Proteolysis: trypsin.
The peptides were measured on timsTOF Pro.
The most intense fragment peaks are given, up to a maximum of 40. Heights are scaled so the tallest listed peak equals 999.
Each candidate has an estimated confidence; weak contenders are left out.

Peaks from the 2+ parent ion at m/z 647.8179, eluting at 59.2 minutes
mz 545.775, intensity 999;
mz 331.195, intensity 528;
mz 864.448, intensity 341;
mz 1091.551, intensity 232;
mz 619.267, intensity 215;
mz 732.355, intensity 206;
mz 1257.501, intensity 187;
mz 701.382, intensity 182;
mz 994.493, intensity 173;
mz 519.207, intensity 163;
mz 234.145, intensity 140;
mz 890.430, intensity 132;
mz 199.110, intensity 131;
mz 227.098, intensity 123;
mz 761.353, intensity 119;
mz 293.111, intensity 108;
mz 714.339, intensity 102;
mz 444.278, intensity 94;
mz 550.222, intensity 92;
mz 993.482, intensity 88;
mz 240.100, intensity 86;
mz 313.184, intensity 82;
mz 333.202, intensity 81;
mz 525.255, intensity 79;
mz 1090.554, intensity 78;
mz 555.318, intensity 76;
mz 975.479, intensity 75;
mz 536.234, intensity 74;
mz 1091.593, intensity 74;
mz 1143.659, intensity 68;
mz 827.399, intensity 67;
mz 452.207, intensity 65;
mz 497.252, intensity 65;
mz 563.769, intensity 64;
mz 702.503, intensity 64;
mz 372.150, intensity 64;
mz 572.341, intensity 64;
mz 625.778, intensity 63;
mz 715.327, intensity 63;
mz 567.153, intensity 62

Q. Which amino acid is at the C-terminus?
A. K, that is, lysine.

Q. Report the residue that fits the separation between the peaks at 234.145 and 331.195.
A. The separation is 97.050, consistent with proline (P) at residue mass 97.053.

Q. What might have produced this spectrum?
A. GFPEYEQIPSK
Match probability: 99%

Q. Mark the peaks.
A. 234.15 [y2], 331.20 [y3], 444.28 [y4], 572.34 [y5], 701.38 [y6], 864.45 [y7], 993.48 [y8], 497.25 [y8^2+], 1090.55 [y9], 545.78 [y9^2+], 313.18 [y3-H2O], 555.32 [y5-NH3], 975.48 [y8-H2O], 519.21 [internal PEYE]